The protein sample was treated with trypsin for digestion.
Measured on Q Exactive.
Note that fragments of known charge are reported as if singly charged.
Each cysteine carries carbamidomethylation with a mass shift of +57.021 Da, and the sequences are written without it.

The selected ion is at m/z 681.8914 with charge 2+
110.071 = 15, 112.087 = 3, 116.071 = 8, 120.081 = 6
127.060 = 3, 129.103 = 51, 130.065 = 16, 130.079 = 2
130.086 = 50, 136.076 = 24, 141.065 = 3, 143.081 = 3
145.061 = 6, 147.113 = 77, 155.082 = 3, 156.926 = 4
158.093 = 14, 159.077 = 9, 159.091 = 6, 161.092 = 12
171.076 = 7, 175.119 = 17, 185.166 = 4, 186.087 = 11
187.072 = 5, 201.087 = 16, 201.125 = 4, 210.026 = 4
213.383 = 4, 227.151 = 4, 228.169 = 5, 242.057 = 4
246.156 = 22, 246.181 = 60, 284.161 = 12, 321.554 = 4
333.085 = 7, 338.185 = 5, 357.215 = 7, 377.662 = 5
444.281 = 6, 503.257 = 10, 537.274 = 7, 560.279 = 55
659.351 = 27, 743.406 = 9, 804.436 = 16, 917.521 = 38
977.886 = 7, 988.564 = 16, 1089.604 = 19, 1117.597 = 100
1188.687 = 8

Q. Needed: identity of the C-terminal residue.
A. Lysine, written K.

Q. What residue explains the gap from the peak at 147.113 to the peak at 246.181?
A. The interval measures 99.068 and matches valine (V), residue mass 99.068.

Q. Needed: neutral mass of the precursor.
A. Using (m/z − 1.00728) × 2, the mass is 1361.768 Da.

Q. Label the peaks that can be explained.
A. 147.113 y1, 246.181 y2, 537.274 b5, 804.436 b8, 917.521 b9, 988.564 b10, 1117.597 b11, 129.103 y1-H2O, 130.086 y1-NH3, 228.169 y2-H2O, 357.215 y3-H2O, 155.082 a2, 1089.604 a11, 201.087 internal AE, 112.087 immonium R-NH3

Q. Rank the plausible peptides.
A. [Gln->pyro-Glu]-QAPTRPAVIAEVK
Match confidence: very strong, 99%

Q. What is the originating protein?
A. Indole-3-glycerol phosphate synthase (trpC, Q8KPR4), residues 75 to 87.

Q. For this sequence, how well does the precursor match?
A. The calculated m/z comes out at 681.8906, for an error of +1.1 ppm.